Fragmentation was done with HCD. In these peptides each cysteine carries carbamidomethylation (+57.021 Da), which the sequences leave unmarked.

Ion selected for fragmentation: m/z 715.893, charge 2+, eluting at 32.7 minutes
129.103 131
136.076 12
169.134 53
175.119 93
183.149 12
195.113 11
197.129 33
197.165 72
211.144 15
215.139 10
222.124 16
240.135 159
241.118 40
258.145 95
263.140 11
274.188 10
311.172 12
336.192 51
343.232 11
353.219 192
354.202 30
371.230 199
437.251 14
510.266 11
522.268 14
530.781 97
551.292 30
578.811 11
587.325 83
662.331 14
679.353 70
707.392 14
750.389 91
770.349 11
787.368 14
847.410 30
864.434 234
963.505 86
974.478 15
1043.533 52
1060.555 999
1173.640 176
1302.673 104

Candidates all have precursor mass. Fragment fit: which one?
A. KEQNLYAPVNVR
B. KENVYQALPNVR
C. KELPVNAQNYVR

Final answer: C, KELPVNAQNYVR. In terms of matched b and y ions, the counts are 7 for A, 7 for B and 15 for C.

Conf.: almost certain
Assigned peaks: 1060.555 -> y(9) | 864.434 -> y(7) | 371.230 -> b(3) | 353.219 -> b(3)-H2O | 1173.640 -> y(10) | 240.135 -> b(2)-H2O | 1302.673 -> y(11) | 530.781 -> y(9)++ | 258.145 -> b(2) | 175.119 -> y(1) | 750.389 -> y(6) | 963.505 -> y(8) | 587.325 -> y(10)++ | 679.353 -> y(5) | 169.134 -> internal PV-CO | 1043.533 -> y(9)-NH3 | 241.118 -> b(2)-NH3 | 197.129 -> internal PV | 354.202 -> b(3)-NH3 | 551.292 -> y(4) | 847.410 -> y(7)-NH3 | 211.144 -> internal LP | 522.268 -> y(9)-NH3++ | 437.251 -> y(3) | 662.331 -> y(5)-NH3 | 136.076 -> imm. Y | 183.149 -> internal LP-CO | 311.172 -> internal PVN | 510.266 -> internal PVNAQ | 263.140 -> internal YV | 343.232 -> a(3) | 578.811 -> y(10)-NH3++ | 274.188 -> y(2)